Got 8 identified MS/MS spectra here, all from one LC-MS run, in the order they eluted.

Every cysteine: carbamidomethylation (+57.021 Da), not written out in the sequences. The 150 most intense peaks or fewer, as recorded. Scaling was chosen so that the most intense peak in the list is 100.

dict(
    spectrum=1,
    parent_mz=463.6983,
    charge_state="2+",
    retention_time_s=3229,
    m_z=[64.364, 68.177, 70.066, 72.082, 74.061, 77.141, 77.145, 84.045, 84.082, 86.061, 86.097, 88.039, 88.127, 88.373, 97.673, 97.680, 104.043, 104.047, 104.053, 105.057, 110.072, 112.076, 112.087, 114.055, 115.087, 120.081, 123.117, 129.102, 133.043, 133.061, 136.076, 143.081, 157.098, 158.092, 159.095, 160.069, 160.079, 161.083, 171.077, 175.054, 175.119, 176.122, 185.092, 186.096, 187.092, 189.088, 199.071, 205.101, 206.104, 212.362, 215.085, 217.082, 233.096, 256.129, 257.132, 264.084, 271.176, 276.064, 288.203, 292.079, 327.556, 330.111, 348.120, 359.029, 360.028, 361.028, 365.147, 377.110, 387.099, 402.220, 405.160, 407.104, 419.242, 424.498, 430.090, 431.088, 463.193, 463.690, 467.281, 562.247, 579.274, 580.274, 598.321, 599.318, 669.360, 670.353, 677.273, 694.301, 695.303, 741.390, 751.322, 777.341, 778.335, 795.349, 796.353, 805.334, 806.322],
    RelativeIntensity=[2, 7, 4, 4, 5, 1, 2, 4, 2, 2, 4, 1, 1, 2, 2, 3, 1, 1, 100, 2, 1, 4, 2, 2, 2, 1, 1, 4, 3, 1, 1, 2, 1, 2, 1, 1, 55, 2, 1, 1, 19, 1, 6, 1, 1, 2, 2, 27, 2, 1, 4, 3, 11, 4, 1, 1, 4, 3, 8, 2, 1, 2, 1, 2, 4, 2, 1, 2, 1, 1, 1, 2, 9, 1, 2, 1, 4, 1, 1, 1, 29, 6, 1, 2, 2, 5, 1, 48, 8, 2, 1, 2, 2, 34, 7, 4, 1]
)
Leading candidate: MTDCMLR
Conf.: confident, 99%
Lower-ranked matches: none
Modifications: only the fixed ones
Chemical formula: C35H63N11O12S3
Error: +0.1 ppm
Protein match: [acyl-carrier-protein] S-malonyltransferase (LtaPh_3535100, A0A640KTC9)
Residues the ladder does not order: none
Fragment ions: 104.053 = Imm-M, 694.301 = y5, 795.349 = y6, 579.274 = y4, 205.101 = a2, 175.119 = y1, 233.096 = b2, 419.242 = y3, 695.303 = y5 isotope, 288.203 = y2, 796.353 = y6 isotope, 580.274 = y4 isotope, 74.061 = Imm-T, 215.085 = b2-H2O, 86.097 = Imm-L/I, 271.176 = y2-NH3, 276.064 = int(DC), 133.043 = Imm-C(cam), 217.082 = int(TD), 377.110 = int(TDC), 158.092 = y1-NH3, 189.088 = int(TD-CO), 105.057 = Imm-M isotope, 407.104 = int(DCM), 112.087 = Imm-R-NH3, 777.341 = y6-H2O, 330.111 = b3-H2O, 199.071 = int(TD-H2O), 292.079 = int(CM), 206.104 = a2 isotope, 348.120 = b3, 176.122 = y1 isotope, 562.247 = y4-NH3, 677.273 = y5-NH3, 405.160 = int(CML), 402.220 = y3-NH3, 264.084 = int(CM-CO), 88.039 = Imm-D

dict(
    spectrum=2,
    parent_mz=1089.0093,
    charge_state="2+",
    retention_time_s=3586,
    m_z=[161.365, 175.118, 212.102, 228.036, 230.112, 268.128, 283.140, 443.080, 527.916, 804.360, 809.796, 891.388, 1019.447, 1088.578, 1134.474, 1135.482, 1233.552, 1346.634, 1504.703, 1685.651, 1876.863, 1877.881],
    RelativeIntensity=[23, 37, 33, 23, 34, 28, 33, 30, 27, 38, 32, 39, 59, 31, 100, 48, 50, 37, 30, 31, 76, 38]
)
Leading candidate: AASAPTSSSALVDQSGNSGGEQR
Conf.: fairly confident, 90%
Lower-ranked matches: none
Modifications: none
Chemical formula: C85H141N29O38
Error: +2.2 ppm
Protein match: Guanine nucleotide-binding protein subunit beta-like protein (LtaPh_2519400, A0A640KJ83)
Residues the ladder does not order: A1-S3, P5-S8, S9-A10, G16-Q22
Fragment ions: 1134.474 = y11, 1876.863 = y19, 1019.447 = y10, 1233.552 = y12, 1135.482 = y11 isotope, 891.388 = y9, 804.360 = y8, 1877.881 = y19 isotope, 175.118 = y1, 1346.634 = y13, 230.112 = b3, 212.102 = b3-H2O, 283.140 = b4-H2O, 1504.703 = y15

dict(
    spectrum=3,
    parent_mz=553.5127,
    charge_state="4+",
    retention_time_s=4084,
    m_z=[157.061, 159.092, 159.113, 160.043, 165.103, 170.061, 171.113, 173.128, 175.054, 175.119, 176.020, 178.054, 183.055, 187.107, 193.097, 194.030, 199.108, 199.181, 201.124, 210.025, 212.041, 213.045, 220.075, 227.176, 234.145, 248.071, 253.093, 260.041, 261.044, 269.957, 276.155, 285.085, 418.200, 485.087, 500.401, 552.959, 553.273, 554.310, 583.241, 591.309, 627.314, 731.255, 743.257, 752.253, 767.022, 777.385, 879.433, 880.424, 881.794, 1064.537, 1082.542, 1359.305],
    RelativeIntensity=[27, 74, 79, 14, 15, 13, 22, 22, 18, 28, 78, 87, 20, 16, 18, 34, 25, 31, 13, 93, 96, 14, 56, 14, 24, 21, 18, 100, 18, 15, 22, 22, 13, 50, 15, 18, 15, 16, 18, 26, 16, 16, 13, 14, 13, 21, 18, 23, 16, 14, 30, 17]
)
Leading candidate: CSSVTSQEHLPHAWANATSK
Conf.: fairly confident, 90%
Lower-ranked matches: none
Modifications: only the fixed ones
Chemical formula: C93H143N29O32S
Error: +1.9 ppm
Protein match: Uncharacterized protein (LtaPh_0200400, A0A640K8F8)
Residues the ladder does not order: C1-S2, S3-L10, P11-A13, A15-T18, S19-K20
Fragment ions: 159.092 = y3-H2O++, 220.075 = a2, 1082.542 = y10, 591.309 = y6, 234.145 = y2, 880.424 = y16-H2O++, 777.385 = y7, 248.071 = b2, 1064.537 = y10-H2O

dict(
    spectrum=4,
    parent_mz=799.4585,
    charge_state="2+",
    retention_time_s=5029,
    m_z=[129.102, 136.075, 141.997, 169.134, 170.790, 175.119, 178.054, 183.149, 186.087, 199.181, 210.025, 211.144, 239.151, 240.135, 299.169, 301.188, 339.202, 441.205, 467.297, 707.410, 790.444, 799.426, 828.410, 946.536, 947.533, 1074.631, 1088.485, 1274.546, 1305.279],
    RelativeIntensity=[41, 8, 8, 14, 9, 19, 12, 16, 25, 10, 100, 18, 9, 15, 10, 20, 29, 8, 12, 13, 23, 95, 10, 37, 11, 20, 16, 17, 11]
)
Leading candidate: GQPLQKGVAALYAGPK
Conf.: fairly confident, 90%
Lower-ranked matches: none
Modifications: none
Chemical formula: C73H120N20O20
Error: +2.3 ppm
Protein match: Small ribosomal subunit protein mS29 (LtaPh_1200400, A0A640KGW8)
Residues the ladder does not order: G1-Q2, P3-Q5, G7-V8, A9-A13, G14-K16
Fragment ions: 129.102 = y1-H2O, 946.536 = y10, 339.202 = int(QPL), 186.087 = b2, 790.444 = y8, 301.188 = y3, 1074.631 = y11, 467.297 = int(PLQK), 947.533 = y10 isotope, 299.169 = int(GVAA), 136.075 = Imm-Y

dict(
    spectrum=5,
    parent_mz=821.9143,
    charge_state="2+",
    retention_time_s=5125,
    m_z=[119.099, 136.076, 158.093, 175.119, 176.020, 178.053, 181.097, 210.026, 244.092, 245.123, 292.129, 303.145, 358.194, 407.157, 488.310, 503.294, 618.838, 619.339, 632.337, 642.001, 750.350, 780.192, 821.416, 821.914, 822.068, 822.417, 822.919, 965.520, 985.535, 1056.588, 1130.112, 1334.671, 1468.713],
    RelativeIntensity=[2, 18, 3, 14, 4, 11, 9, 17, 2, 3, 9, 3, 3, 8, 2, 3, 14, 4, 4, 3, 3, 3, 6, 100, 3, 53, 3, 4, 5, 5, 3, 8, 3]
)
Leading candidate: YQDYATLRELQSR
Conf.: fairly confident, 90%
Lower-ranked matches: none
Modifications: none
Chemical formula: C71H111N21O24
Error: +1.8 ppm
Protein match: Uncharacterized protein (LtaPh_0200400, A0A640K8F8)
Residues the ladder does not order: Y1-Q2, Y4-R8, L10-S12
Fragment ions: 821.914 = prec++, 822.417 = prec++ isotope, 136.076 = Imm-Y, 175.119 = y1, 618.838 = y10++, 292.129 = b2, 1334.671 = y11-NH3, 407.157 = b3, 985.535 = y8-NH3, 1056.588 = y9-NH3, 619.339 = y10++ isotope, 632.337 = y5, 158.093 = y1-NH3, 1468.713 = b12, 822.919 = prec++ 2nd isotope, 503.294 = y4, 245.123 = y2-NH3, 244.092 = int(QD)

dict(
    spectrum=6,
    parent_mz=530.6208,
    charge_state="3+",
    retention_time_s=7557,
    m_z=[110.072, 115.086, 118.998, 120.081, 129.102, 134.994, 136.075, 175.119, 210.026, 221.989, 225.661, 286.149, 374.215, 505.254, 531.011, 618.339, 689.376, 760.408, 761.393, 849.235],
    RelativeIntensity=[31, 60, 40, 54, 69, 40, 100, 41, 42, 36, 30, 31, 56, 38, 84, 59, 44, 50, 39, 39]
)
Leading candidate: LSYVPQAAAALMAQR
Conf.: fairly confident, 90%
Lower-ranked matches: none
Modifications: none
Chemical formula: C70H116N20O20S
Error: +0.6 ppm
Protein match: Uncharacterized protein (LtaPh_2706400, A0A640KK59)
Residues the ladder does not order: L1-A8, A13-Q14
Fragment ions: 136.075 = Imm-Y, 618.339 = y5, 374.215 = y3, 760.408 = y7, 689.376 = y6, 175.119 = y1, 505.254 = y4, 286.149 = y2-NH3

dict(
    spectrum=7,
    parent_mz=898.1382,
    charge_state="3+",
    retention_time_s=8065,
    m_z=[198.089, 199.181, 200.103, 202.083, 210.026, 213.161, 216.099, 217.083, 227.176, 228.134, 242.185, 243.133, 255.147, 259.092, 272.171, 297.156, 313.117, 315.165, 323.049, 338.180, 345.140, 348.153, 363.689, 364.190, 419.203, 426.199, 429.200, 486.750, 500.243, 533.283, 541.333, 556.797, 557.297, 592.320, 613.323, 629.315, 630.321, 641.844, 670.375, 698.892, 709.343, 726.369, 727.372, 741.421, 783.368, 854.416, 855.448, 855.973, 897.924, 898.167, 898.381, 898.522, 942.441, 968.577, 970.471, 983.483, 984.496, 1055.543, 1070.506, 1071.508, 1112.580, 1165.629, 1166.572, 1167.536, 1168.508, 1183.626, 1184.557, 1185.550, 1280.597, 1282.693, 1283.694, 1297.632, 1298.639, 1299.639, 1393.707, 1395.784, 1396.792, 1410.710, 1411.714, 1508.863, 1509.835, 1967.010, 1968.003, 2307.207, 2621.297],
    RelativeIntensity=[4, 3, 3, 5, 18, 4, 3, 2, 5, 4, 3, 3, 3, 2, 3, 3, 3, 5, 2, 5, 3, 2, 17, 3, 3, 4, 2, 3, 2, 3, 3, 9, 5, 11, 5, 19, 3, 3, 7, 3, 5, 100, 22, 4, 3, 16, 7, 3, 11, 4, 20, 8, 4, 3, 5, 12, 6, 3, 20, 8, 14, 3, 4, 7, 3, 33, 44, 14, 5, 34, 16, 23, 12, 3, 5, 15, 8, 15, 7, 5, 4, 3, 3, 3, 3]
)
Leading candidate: KLGLEEALEEAVLLNSEQPPGHYR
Conf.: confident, 99%
Lower-ranked matches: none
Modifications: none
Chemical formula: C119H190N32O39
Error: +2.2 ppm
Protein match: Uncharacterized protein (LtaPh_3315600, A0A640KQV2)
Residues the ladder does not order: K1-L2, G3-E5, L8-E9, P20-H22, Y23-R24
Fragment ions: 726.369 = y6, 1184.557 = y10, 1282.693 = b12, 1183.626 = b11, 1297.632 = y11, 727.372 = y6 isotope, 1070.506 = y9, 629.315 = y5, 363.689 = y6++, 854.416 = y7, 1283.694 = b12 isotope, 1395.784 = b13, 1410.710 = y12, 1112.580 = b10, 1298.639 = y11 isotope, 983.483 = y8, 592.320 = b11++, 556.797 = b10++, 1396.792 = b13 isotope, 1071.508 = y9 isotope, 1411.714 = y12 isotope, 670.375 = b6, 855.448 = y15++, 1167.536 = y10-NH3, 1508.863 = b14, 557.297 = b10++ isotope, 315.165 = y5++, 202.083 = int(NS), 709.343 = y6-NH3, 338.180 = y2, 1280.597 = y11-NH3, 1393.707 = y12-NH3, 227.176 = int(LL), 741.421 = b7, 228.134 = int(LN), 213.161 = int(VL), 1166.572 = b11-NH3, 1165.629 = b11-H2O, 1967.010 = b18, 419.203 = y7-NH3++, 199.181 = int(LL-CO), 641.844 = b12++, 541.333 = b5, 242.185 = b2, 1299.639 = y11 2nd isotope, 630.321 = y5 isotope, 1968.003 = b18 isotope, 364.190 = y6++ isotope, 345.140 = int(SEQ), 243.133 = int(LE), 217.083 = int(SE), 429.200 = int(GLEE), 259.092 = int(EE)

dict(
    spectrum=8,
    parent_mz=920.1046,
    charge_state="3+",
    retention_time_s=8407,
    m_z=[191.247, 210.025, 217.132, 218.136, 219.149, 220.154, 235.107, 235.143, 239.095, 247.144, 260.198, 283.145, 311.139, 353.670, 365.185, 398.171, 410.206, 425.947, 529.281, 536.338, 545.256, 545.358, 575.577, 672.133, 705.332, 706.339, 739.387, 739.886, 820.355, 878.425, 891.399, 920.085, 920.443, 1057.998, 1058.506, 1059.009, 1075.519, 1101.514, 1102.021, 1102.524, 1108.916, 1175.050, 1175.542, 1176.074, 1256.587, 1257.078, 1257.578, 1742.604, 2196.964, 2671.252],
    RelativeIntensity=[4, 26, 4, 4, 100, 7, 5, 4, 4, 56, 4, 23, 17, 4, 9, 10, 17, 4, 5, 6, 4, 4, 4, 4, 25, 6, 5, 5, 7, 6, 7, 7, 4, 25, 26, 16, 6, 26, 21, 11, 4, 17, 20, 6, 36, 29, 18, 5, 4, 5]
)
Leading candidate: FVYFSPFDYDRVFALADQCLER
Conf.: fairly confident, 90%
Lower-ranked matches: none
Modifications: only the fixed ones
Chemical formula: C129H180N30O36S
Error: +0.8 ppm
Protein match: Uncharacterized protein (LtaPh_3026500, A0A640KMQ3)
Residues the ladder does not order: F1-V2, P6-D8, Y9-D10, R11-F13, A14-L15, Q18-R22
Fragment ions: 219.149 = a2, 247.144 = b2, 1256.587 = y20++, 1257.078 = y20++ isotope, 1058.506 = y17++ isotope, 1101.514 = y18++, 705.332 = y5, 1057.998 = y17++, 283.145 = int(YF-CO), 1102.021 = y18++ isotope, 1257.578 = y20++ 2nd isotope, 311.139 = int(YF), 410.206 = b3, 1175.050 = y19++, 1059.009 = y17++ 2nd isotope, 1102.524 = y18++ 2nd isotope, 398.171 = int(YFS), 820.355 = y6, 891.399 = y7, 220.154 = a2 isotope, 1075.519 = y9, 878.425 = y14++, 706.339 = y5 isotope, 235.107 = int(FS), 739.886 = y12++ isotope, 739.387 = y12++

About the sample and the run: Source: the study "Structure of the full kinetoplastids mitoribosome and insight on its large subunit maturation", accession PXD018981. Species in the dataset: Leishmania tarentolae and Trypanosoma cruzi cruzi. The peptides result from digestion with trypsin. These are HCD spectra acquired on Q Exactive.